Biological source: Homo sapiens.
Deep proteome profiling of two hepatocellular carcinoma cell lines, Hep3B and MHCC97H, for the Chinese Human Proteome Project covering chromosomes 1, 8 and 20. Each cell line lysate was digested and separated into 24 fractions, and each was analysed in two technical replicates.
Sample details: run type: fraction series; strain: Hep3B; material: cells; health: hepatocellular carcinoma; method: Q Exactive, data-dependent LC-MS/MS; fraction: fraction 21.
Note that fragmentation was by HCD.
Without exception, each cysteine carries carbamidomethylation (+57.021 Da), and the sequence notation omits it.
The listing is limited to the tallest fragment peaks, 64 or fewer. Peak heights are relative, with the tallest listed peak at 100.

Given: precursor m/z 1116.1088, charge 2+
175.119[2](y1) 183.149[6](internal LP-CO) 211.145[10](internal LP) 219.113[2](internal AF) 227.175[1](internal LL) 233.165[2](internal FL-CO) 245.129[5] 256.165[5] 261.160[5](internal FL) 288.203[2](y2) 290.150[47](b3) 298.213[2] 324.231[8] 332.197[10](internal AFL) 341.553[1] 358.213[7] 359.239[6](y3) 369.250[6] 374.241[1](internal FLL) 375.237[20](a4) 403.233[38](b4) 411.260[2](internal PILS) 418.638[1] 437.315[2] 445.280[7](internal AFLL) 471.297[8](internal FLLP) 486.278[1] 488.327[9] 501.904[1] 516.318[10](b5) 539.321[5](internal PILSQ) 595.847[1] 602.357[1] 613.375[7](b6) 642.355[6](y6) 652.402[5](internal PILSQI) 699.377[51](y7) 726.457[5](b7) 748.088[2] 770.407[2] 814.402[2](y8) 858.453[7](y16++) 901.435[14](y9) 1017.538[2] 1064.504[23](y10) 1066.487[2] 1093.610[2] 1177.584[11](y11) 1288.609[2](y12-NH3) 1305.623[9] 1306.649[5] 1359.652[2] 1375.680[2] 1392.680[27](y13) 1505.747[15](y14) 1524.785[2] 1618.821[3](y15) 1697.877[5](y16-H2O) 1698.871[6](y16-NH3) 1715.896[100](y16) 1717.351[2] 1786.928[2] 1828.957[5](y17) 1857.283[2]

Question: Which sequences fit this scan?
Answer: {"AAFLLPILSQIYSDGPGEALR": "very high"}

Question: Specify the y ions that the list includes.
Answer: y1, y2, y3, y6, y7, y8, y9, y10, y11, y13, y14, y15, y16 and y17.

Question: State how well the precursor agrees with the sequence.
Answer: Theoretical m/z = 1116.1072, thus error = +1.5 ppm.